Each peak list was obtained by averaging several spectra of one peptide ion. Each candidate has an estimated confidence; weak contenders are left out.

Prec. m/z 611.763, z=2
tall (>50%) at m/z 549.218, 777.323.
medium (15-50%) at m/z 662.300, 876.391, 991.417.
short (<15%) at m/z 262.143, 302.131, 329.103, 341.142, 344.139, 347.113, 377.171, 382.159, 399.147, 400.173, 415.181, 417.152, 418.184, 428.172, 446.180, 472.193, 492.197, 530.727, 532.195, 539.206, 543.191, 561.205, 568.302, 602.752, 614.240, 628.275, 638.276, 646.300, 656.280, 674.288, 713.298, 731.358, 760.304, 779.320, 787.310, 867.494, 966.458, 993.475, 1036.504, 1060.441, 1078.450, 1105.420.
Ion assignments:
- y2, 262.143
- y3, 377.171
- y4, 492.197
- y5, 549.218
- y6, 662.300
- y7, 777.323
- y8, 876.391
- y9, 991.417
- y10, 1078.450
- b4, 347.113
- b5, 446.180
- b6, 561.205
- b7, 674.288
- y5-NH3, 532.195
- y7-NH3, 760.304
- y10-H2O, 1060.441
- y10-H2O++, 530.727
- b4-H2O, 329.103
- b5-H2O, 428.172
- b6-H2O, 543.191
- b7-H2O, 656.280
- b8-H2O, 713.298
- a5, 418.184
- a7, 646.300
- p-H2O++, 602.752
- int SDV, 302.131
- int SDVD, 417.152
Best match: GSSDVDLGDDSR
Confidence: high
Formula: C46H75N15O24
Matched intensity: 86%
Bonds covered: 9 of 11

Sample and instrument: Species: Zea mays. The method of fragmentation was CID.